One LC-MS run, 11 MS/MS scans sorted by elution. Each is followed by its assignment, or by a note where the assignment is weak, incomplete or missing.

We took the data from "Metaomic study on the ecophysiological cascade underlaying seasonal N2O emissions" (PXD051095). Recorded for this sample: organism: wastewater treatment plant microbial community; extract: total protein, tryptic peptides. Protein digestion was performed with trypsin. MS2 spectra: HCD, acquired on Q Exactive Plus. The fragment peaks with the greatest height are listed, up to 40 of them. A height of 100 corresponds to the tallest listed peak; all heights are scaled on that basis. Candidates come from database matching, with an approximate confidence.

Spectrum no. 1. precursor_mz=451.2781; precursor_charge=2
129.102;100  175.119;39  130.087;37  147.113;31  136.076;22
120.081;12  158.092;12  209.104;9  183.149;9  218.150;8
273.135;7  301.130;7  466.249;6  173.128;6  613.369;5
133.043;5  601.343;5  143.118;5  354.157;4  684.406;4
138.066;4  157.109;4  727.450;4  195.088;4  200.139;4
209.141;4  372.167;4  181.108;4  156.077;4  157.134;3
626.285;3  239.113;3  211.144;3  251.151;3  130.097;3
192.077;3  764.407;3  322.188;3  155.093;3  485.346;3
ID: KVVDGALAK at M+1 [35%] or QVISKGAAK [10%]
The fragments do not clearly separate these candidates.
Fragment assignments, taking the likeliest candidate:
m/z 129.102: y1-H2O
m/z 130.087: y1-NH3
m/z 147.113: y1
m/z 218.150: y2
m/z 200.139: y2-H2O
m/z 211.144: b2-NH3

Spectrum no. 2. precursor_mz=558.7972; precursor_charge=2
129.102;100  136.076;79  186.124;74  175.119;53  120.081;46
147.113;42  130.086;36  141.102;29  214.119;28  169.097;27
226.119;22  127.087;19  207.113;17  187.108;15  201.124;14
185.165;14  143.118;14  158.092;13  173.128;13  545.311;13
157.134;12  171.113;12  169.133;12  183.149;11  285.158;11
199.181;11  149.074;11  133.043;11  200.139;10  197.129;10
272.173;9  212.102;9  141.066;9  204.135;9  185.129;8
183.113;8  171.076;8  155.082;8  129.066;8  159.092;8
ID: NVAAGASPMGLK at M+1 [35%] or GTGLSGGQRQR [10%]
The fragments do not clearly separate these candidates.
Fragment assignments, taking the likeliest candidate:
m/z 129.102: y1-H2O
m/z 186.124: a2
m/z 147.113: y1
m/z 130.086: y1-NH3
m/z 214.119: b2
m/z 545.311: y5
m/z 285.158: b3

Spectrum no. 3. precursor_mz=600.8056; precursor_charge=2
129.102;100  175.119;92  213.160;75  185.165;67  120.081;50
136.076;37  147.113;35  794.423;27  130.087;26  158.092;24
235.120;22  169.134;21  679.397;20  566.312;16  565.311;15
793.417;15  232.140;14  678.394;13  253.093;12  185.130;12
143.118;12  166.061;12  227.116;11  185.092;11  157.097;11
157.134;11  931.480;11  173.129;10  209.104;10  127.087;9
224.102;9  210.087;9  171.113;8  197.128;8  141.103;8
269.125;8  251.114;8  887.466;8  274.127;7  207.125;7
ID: NGPHDLATFAR at M+2 [99%]
PTMs: none
Elemental formula: C52H79N17O16
Matched intensity: 33%
Fragment assignments:
m/z 175.119: y1
m/z 120.081: F immonium
m/z 794.423: y7 isotope
m/z 158.092: y1-NH3
m/z 679.397: y6 isotope
m/z 566.312: y5 isotope
m/z 565.311: y5
m/z 793.417: y7
m/z 678.394: y6
m/z 269.125: b3
m/z 251.114: b3-H2O

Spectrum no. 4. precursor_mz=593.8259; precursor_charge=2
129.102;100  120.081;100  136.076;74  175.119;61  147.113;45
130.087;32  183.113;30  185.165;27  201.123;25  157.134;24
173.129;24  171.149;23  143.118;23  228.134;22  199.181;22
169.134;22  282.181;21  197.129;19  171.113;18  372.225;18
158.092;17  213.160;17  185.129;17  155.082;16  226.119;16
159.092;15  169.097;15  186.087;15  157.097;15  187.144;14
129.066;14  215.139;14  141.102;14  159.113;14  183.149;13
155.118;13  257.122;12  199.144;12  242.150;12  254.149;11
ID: GAVGAITGDNALK [15%] or LSVLDASQGPAK at M+1 [15%]
The fragments do not clearly separate these candidates.
Fragment assignments, taking the likeliest candidate:
m/z 129.102: y1-H2O
m/z 147.113: y1
m/z 130.087: y1-NH3
m/z 228.134: b3
m/z 129.066: b2

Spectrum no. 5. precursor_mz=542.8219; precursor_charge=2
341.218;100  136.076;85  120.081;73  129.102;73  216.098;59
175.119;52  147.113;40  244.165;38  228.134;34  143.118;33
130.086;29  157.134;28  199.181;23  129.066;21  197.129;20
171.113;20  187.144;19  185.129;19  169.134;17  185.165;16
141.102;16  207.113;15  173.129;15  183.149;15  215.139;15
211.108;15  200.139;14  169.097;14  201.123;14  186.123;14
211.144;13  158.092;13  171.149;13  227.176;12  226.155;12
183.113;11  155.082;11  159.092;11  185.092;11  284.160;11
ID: TNLAMLVPPK at M+1 [30%]
Fragment assignments:
m/z 341.218: y3
m/z 129.102: y1-H2O
m/z 216.098: b2
m/z 147.113: y1
m/z 244.165: y2
m/z 130.086: y1-NH3
m/z 226.155: y2-H2O

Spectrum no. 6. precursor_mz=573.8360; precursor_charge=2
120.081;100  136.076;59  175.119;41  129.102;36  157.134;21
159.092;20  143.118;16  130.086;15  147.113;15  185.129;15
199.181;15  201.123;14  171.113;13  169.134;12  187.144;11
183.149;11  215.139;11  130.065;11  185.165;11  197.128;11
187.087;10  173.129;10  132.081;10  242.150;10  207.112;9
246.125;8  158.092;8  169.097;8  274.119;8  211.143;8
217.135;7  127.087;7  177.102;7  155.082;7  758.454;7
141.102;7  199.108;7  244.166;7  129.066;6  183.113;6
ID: LAGFAAASGIIR [50%]
Fragment assignments:
m/z 120.081: F immonium
m/z 175.119: y1
m/z 157.134: a2
m/z 185.129: b2
m/z 242.150: b3
m/z 158.092: y1-NH3
m/z 758.454: y8

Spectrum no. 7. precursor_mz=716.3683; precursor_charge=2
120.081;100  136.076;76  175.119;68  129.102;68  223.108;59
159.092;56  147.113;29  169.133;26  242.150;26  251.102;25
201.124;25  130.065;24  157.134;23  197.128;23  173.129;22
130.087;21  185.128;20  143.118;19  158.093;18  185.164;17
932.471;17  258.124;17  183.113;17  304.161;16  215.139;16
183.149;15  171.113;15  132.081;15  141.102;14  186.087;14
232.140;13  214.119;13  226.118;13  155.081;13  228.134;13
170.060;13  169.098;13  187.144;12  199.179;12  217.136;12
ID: WAQLALVSEEER at M+1 [45%]
Fragment assignments:
m/z 175.119: y1
m/z 159.092: W immonium
m/z 158.093: y1-NH3
m/z 932.471: y8
m/z 258.124: b2
m/z 304.161: y2

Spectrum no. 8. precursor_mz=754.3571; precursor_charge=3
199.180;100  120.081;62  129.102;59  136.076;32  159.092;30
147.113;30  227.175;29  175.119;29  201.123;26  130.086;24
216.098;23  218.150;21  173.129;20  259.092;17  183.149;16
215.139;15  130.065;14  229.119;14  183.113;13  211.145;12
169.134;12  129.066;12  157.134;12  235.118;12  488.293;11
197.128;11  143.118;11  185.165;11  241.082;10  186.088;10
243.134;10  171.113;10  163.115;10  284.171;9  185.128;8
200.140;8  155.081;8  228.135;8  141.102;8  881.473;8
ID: IIEEVESMGGMTHAVESGWAK [35%] or IIEEVEAMGGM(ox)THAVESGWAK [10%] or IIEEVEAM(ox)GGMTHAVESGWAK [10%]
Fragment assignments, taking the likeliest candidate:
m/z 199.180: a2
m/z 129.102: y1-H2O
m/z 159.092: W immonium
m/z 147.113: y1
m/z 227.175: b2
m/z 201.123: y2-NH3
m/z 130.086: y1-NH3
m/z 218.150: y2
m/z 200.140: y2-H2O

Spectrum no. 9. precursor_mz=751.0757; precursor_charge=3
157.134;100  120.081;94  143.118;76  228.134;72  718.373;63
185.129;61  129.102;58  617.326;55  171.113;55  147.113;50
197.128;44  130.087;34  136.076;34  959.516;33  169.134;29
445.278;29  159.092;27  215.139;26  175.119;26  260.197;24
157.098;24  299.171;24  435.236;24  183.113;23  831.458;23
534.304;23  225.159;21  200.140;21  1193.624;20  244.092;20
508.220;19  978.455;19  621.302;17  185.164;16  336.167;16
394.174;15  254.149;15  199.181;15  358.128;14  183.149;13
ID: GLIPSHVVFN(deam)GAVGAITGDNALK [90%]
PTMs: deamidation on N10
Elemental formula: C101H163N27O31
Matched intensity: 74%
Fragment assignments:
m/z 157.134: internal AI-CO
m/z 120.081: F immonium
m/z 143.118: a2
m/z 228.134: internal GAV
m/z 718.373: y7
m/z 185.129: internal AI
m/z 129.102: y1-H2O
m/z 617.326: y6
m/z 171.113: b2
m/z 147.113: y1
m/z 197.128: internal IT-H2O
m/z 130.087: y1-NH3
m/z 959.516: y10
m/z 445.278: y4
m/z 215.139: internal IT
m/z 260.197: y2
m/z 157.098: internal VG
m/z 299.171: internal NAL
m/z 435.236: internal IPSH
m/z 831.458: y8
m/z 1193.624: b12
m/z 244.092: internal N(deam)GA

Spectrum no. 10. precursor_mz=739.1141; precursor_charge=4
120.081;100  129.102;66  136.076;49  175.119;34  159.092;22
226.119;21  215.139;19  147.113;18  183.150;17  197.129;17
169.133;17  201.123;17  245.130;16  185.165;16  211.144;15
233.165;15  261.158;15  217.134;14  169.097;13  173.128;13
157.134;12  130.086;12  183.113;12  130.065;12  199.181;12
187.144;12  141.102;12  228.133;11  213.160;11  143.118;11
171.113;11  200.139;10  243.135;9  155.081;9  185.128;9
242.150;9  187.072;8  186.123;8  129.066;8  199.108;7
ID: unknown

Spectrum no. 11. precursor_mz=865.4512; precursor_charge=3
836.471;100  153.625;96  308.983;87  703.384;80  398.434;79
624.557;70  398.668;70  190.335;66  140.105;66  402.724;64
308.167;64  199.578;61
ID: no peptide assigned